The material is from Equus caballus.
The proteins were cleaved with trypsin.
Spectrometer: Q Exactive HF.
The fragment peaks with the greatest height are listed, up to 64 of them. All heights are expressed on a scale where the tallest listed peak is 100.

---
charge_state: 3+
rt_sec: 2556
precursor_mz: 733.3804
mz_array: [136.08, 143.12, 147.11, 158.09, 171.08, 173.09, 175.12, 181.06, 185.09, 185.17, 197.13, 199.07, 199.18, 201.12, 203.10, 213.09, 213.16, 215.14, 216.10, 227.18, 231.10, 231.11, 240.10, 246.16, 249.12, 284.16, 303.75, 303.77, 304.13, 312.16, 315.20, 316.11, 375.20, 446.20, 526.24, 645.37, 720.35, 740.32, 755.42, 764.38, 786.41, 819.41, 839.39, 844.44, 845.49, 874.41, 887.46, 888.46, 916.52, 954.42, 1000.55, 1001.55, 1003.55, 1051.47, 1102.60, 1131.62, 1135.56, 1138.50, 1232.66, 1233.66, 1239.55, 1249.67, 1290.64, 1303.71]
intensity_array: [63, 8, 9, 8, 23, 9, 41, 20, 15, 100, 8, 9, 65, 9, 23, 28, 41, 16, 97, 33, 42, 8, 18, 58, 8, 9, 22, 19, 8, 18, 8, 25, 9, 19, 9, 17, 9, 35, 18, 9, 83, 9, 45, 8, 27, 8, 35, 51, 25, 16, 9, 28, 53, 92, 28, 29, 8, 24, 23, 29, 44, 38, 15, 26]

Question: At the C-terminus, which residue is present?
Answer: Lysine, i.e. K.

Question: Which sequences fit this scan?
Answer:
#1 LVTEMGTYATQSALSSSRPAK, 0.99

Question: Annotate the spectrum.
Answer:
147.11,y1
315.20,y3
645.37,y6
845.49,y8
916.52,y9
1003.55,y10
1131.62,y11
1232.66,y12
1303.71,y13
213.16,b2
201.12,y2-NH3
185.17,a2
136.08,imm. Y
1233.66,y12 M+1